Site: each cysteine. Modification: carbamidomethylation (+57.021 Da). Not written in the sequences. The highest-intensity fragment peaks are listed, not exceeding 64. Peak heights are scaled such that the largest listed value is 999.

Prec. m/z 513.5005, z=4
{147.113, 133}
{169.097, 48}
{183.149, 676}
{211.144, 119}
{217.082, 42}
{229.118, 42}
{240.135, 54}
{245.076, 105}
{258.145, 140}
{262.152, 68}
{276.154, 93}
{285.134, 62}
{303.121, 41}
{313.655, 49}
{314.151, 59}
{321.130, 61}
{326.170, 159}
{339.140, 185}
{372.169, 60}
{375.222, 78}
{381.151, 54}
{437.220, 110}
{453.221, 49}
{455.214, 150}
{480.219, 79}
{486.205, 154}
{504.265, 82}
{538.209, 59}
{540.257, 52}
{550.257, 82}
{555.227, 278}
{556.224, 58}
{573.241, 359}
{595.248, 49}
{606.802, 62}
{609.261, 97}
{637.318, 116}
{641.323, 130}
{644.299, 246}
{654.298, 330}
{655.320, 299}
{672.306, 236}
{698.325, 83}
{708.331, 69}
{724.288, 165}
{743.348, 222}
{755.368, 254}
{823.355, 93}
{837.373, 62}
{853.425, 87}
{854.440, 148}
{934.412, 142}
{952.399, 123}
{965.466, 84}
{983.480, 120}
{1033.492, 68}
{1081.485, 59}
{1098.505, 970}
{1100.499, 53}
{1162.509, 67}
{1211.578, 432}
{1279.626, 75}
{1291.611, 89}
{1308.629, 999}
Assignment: NSHFSVAPIDEVNHEVEK (99%)
Formula: C89H135N25O31
Theoretical neutral mass: 2049.9756 Da
Error: -1.3 ppm
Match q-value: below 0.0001
Species: Sordaria macrospora
Observed mass: 2049.973 Da
Order taken from the database: N1-H3
Marked peaks: 147.113 (y1), 169.097 (internal AP), 183.149 (internal PI-CO), 211.144 (internal PI), 217.082 (internal DE-CO), 229.118 (internal ID), 245.076 (internal DE), 258.145 (y2-H2O), 276.154 (y2), 285.134 (internal HF), 321.130 (b3-H2O), 326.170 (internal PID), 339.140 (b3), 375.222 (y3), 381.151 (internal NHE), 455.214 (internal PIDE), 480.219 (internal EVNH), 486.205 (b4), 504.265 (y4), 555.227 (b5-H2O), 556.224 (b5-NH3), 573.241 (b5), 641.323 (y5), 654.298 (b6-H2O), 672.306 (b6), 743.348 (b7), 755.368 (y6), 854.440 (y7), 965.466 (y8-H2O), 983.480 (y8), 1081.485 (y9-NH3), 1098.505 (y9), 1211.578 (y10), 1291.611 (y11-NH3), 1308.629 (y11)

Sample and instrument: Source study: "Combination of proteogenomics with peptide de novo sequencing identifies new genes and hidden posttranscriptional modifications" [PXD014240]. The sample was sourced from Sordaria macrospora. Experimental condition: strain: R19027 (wild type); genotype: wild type; genome: PRJNA391581; material: mycelium; time: 7 days; medium: BMM liquid medium; method: trypsin digestion, pH 8. The enzyme used for digestion was trypsin.